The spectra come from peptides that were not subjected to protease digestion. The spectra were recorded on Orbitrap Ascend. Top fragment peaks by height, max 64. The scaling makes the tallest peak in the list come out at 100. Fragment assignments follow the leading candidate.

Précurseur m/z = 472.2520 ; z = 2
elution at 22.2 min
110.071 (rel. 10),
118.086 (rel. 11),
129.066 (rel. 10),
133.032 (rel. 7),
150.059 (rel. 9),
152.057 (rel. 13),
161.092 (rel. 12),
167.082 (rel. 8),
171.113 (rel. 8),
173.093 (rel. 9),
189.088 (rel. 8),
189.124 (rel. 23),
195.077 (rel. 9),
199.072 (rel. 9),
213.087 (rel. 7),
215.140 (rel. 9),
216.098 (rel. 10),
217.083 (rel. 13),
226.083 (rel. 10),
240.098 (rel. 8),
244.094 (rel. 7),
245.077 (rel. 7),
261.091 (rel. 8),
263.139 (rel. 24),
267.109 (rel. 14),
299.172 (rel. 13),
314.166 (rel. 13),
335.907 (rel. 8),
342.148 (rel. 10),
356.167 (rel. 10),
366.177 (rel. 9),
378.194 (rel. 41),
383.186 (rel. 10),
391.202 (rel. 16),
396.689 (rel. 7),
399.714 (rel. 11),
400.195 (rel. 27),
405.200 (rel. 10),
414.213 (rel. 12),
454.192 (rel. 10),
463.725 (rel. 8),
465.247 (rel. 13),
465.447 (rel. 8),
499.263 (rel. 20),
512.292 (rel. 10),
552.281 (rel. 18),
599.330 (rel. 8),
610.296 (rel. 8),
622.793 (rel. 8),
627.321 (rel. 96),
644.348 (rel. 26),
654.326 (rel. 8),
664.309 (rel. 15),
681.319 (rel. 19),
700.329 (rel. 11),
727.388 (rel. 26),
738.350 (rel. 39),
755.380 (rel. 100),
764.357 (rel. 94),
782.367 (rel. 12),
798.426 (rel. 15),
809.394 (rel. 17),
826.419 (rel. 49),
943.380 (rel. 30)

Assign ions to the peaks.
y_1 +V (118.09) | y_2 +A (189.12) | b_2 +NE (244.09) | b_3 +R (400.20) | b_4 +V (499.26) | b_5 +Q (627.32) | b_5 2+ (314.17) | b_6 +Q (755.38) | b_6 2+ (378.19) | b_7 +A (826.42) | y_2-H2O (171.11) | y_3-H2O (299.17) | b_2-H2O (226.08) | b_5-NH3 (610.30) | b_6-NH3 (738.35) | b_7-NH3 (809.39) | b_7-NH3 2+ (405.20) | a_2 (216.10) | a_5 (599.33) | a_6 (727.39) | a_7 (798.43) | internal-RVQQ (512.29)

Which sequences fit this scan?
NERVQQAV
Est. probability: 0.99

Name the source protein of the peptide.
Pyridoxal phosphate homeostasis protein (PLPBP, O94903), residues 21 to 28.

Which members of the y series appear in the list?
y1 and y2.

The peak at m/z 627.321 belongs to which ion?
You are looking at b_5 at m/z 627.321, which corresponds to the first 5 residues (NERVQ), charge 1+.